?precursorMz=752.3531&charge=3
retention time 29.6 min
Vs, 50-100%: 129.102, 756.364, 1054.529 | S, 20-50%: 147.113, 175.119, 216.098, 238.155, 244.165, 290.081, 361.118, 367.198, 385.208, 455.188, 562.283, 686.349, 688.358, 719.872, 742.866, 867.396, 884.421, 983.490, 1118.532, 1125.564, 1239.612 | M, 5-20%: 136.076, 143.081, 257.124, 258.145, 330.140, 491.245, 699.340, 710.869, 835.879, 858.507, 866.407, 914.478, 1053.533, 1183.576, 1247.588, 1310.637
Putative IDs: {"AATNNLC[Carbamidomethyl]EAANAAVQGHASQEK": 0.99}
Modifications: carbamidomethylation on C7; Bond coverage: 13 of 21; Taxon: Homo sapiens; Precursor neutral mass: 2254.037 Da
Annotation: {"129.102": "y1-H2O", "143.081": "b2", "147.113": "y1", "216.098": "int(TN)", "257.124": "int(AAN)", "258.145": "y2-H2O", "290.081": "int(C[Carbamidomethyl]E)", "330.140": "int(TNN)", "361.118": "int(C[Carbamidomethyl]EA)", "455.188": "b5-NH3", "491.245": "y4", "562.283": "y5", "699.340": "y6", "756.364": "y7", "835.879": "y16++", "866.407": "y8-H2O", "867.396": "y8-NH3", "884.421": "y8", "983.490": "y9", "1054.529": "y10", "1125.564": "y11", "1239.612": "y12", "1310.637": "y13"}

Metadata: The sample originates from Homo sapiens. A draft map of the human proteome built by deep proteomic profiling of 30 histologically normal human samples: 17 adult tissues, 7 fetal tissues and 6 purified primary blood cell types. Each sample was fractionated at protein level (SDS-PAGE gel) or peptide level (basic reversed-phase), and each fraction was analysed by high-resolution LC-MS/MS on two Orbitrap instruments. Sample details: clinical group: histologically normal; time: adult; material: natural killer cells; extract: basic reversed-phase peptide fractionation; method: basic reversed-phase fractionation, LTQ Orbitrap Elite; fraction: 14. The fragmentation method was HCD.